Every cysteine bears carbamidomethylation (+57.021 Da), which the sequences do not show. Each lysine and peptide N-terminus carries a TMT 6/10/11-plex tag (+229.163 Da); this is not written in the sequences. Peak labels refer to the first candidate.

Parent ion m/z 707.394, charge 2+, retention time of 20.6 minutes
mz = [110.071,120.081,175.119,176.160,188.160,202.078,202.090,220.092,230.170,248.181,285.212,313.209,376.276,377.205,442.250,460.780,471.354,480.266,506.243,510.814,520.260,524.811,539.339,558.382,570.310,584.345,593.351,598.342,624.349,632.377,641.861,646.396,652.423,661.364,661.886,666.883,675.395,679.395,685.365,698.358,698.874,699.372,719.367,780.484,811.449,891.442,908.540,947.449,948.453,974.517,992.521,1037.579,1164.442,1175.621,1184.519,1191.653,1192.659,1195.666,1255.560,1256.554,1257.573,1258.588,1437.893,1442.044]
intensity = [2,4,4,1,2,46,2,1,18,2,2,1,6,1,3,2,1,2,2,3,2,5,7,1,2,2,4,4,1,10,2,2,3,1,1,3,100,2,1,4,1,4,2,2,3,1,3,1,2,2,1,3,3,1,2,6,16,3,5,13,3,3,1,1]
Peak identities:
* 376.276 = y1 +K
* 539.339 = y2 +Y
* 652.423 = y3 +I
* 780.484 = y4 +Q
* 908.540 = y5 +Q
* 1037.579 = y6 +E
* 377.205 = b1 +M[Oxidation]
* 506.243 = b2 +E
* 442.250 = b2-64
* 570.310 = b3-64
* 811.449 = b5-64
* 974.517 = b6-64
* 675.395 = precursor-64^2+
* 698.874 = precursor-17^2+
* 230.170 = tag ion
Call: M[Oxidation]EQQIYK
Certainty: very likely, 90%
Molecular formula: C57[13C]8H106N12[15N]2O18S
Calculated mass: 1412.7739 Da
Explained intensity: 45%
Order taken from the database: none

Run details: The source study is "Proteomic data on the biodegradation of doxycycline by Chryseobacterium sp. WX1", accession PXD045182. Source species: Chryseobacterium sp. P567. Experimental condition: strain: WX1; material: cells; time: 24 h; medium: doxycycline degradation medium. Digestion protease: trypsin. Recorded with HCD fragmentation (instrument: Orbitrap Exploris 480).